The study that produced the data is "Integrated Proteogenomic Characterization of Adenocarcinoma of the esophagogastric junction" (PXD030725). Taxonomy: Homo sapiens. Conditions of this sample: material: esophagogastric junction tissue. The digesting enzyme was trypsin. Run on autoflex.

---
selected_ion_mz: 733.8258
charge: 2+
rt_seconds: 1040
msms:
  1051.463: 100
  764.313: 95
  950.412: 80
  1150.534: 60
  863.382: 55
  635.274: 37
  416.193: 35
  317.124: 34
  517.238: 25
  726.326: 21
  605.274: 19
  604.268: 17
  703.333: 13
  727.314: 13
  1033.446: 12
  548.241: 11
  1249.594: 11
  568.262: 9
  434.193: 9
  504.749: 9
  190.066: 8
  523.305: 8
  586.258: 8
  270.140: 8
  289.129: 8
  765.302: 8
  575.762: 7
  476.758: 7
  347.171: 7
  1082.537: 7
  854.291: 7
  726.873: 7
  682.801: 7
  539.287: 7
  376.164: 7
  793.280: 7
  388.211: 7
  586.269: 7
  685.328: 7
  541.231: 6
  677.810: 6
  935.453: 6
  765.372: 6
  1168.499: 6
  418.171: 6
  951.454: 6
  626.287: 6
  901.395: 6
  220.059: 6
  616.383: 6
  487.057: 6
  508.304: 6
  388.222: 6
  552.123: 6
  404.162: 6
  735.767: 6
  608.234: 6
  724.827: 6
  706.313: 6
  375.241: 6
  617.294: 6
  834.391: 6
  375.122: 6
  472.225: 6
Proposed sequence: GC(+57.02)VVTSVESNSN(+0.98)GR [70%] or GC(+57.02)VVTSVESN(+0.98)SNGR [20%] or none of these [10%]
Positional isomers that this scan does not fully resolve.
Protein's organism: Homo sapiens
Neutral mass: 1465.637 Da
Identified fragments under the best match: a2 = 190.066 | a3 = 289.129 | b3 = 317.124 | y3 = 347.171 | b4 = 416.193 | y4 = 434.193 | b5 = 517.238 | y5 = 548.241 | y11^2+ = 575.762 | b6-H2O = 586.269 | b6 = 604.268 | y6 = 635.274 | b7-H2O = 685.328 | b7 = 703.333 | prec-H2O^2+ = 724.827 | y7 = 764.313 | y8 = 863.382 | b9-H2O = 901.395 | y9 = 950.412 | b10 = 1033.446 | y10 = 1051.463 | y11 = 1150.534 | y12 = 1249.594